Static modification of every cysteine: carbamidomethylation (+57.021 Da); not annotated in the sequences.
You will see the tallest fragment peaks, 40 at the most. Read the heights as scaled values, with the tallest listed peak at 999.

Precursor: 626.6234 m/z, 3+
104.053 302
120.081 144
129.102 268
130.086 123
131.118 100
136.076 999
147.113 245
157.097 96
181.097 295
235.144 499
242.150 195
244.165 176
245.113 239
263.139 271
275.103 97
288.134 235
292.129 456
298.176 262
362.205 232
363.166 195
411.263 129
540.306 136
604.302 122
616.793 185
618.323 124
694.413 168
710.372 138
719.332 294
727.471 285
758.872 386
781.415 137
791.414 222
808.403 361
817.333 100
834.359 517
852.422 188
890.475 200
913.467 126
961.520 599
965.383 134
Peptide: SPLIESTANMDN(deam)NQSQK
ID confidence: leaning, 65%
Could also be: SPLIESTANMDNN(deam)QSQK (doubtful, 15%); SPLIESTANMDNNQ(deam)SQK (doubtful, 15%)
Protein: Protein phosphatase 1 regulatory subunit 12A (PPP1R12A, O14974) | Residues: 299-315 | Precursor neutral mass: 1876.848 Da
What each peak is (best match): y7 834.359; imm. M 104.053; y6 719.332; y1-H2O 129.102; b3 298.176; y1 147.113; y3 362.205; b7-H2O 710.372; b8-H2O 781.415; b5 540.306; y8 965.383; b4 411.263; b9 913.467; y1-NH3 130.086; y5 604.302; y7-NH3 817.333; a2 157.097

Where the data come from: The sample derives from Homo sapiens. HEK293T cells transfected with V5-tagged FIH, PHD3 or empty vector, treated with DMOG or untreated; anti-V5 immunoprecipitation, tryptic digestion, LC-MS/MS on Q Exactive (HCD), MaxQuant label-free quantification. The sample: strain: HEK293T; medium: DMEM with 10% fetal calf serum and 2 mM glutamine; method: Q Exactive, HCD, label-free. Protease used: trypsin. Ion dissociation was performed by HCD.